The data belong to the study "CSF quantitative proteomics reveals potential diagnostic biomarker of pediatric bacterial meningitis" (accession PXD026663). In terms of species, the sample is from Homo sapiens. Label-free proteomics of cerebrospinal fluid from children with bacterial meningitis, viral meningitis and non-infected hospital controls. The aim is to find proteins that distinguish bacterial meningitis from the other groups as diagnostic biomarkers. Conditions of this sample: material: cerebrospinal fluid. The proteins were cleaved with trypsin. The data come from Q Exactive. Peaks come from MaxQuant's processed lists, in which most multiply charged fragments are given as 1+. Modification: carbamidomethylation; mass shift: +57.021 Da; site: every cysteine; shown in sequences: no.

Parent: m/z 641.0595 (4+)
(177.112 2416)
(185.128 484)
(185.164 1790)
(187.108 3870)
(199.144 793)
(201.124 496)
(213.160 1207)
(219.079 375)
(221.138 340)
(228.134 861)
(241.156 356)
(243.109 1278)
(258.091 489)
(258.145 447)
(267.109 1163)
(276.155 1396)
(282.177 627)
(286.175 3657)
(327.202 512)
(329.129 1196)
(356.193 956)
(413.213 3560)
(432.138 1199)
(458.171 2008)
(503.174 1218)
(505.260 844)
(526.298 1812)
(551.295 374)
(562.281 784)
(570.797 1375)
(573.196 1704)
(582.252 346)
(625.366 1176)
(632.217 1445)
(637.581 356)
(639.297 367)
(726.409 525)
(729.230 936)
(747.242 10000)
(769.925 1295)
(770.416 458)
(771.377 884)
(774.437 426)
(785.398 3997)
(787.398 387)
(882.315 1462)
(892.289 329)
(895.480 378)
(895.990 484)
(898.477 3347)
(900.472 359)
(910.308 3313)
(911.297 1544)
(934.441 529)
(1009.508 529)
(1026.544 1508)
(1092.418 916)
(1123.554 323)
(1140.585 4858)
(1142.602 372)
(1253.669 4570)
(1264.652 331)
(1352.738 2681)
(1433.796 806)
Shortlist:
- [Carbamyl]-MPCAEDYLSVVLNQLCVLHEK - 90%
Elemental formula: C110H177N29O35S3; Error: -1.4 ppm; Explained intensity: 87%; Bonds covered: 17 of 20; Neutral mass: 2560.209 Da; Residues whose order the peaks leave open: M1-C3, E20-K21
Peak assignments:
m/z 276.16: y2
m/z 413.21: y3
m/z 526.30: y4
m/z 625.37: y5
m/z 785.40: y6
m/z 898.48: y7
m/z 1026.54: y8
m/z 1140.59: y9
m/z 570.80: y9^2
m/z 1253.67: y10
m/z 1352.74: y11
m/z 726.41: y12^2
m/z 769.93: y13^2
m/z 432.14: b3
m/z 503.17: b4
m/z 632.22: b5
m/z 747.24: b6
m/z 910.31: b7
m/z 258.15: y2-18
m/z 1009.51: y8-17
m/z 505.26: y8-17^2
m/z 1123.55: y9-17
m/z 562.28: y9-17^2
m/z 1433.80: y12-18
m/z 729.23: b6-18
m/z 892.29: b7-18
m/z 1092.42: b9-18
m/z 882.32: a7
m/z 185.16: int. VL-28
m/z 187.11: int. SV
m/z 199.14: int. VV
m/z 201.12: int. LS
m/z 213.16: int. VL
m/z 228.13: int. LN
m/z 243.11: int. NQ
m/z 258.09: int. PC
m/z 267.11: int. HE
m/z 286.18: int. SVV
m/z 327.20: int. VLN
m/z 329.13: int. PCA
m/z 356.19: int. LNQ
m/z 458.17: int. PCAE
m/z 573.20: int. PCAED